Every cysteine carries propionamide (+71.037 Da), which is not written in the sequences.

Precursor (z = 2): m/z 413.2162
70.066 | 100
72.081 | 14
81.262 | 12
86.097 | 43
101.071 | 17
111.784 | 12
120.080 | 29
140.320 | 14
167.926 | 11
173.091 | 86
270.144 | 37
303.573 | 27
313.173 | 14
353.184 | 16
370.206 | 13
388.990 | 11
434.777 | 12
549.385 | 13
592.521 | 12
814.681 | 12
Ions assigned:
173.091  y2 +PG
270.144  y3 +P
370.206  b3 +QLQ
353.184  b3-NH3
101.071  a1
70.066  immonium P
86.097  immonium L/I
Top candidate: QLQWPPG (probable, 90%)
Modifications: none; Formula: C39H56N10O10; Theoretical neutral mass: 824.4181 Da; Backbone bonds with an ion: 3 of 6; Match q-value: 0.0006; Protein match: Adenosine 5'-monophosphoramidase HINT2 (HINT2, Q8SQ21); Organism: Bos taurus; Neutral mass: 824.418 Da

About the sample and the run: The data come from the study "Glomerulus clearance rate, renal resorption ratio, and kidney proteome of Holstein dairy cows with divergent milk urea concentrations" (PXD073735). The material is from Bos taurus. Sample details: strain: German Holstein; material: kidney cortex and medulla; medium: total mixed ration, 15% crude protein. Proteins were cut into peptides with trypsin. Recorded on Q Exactive HF.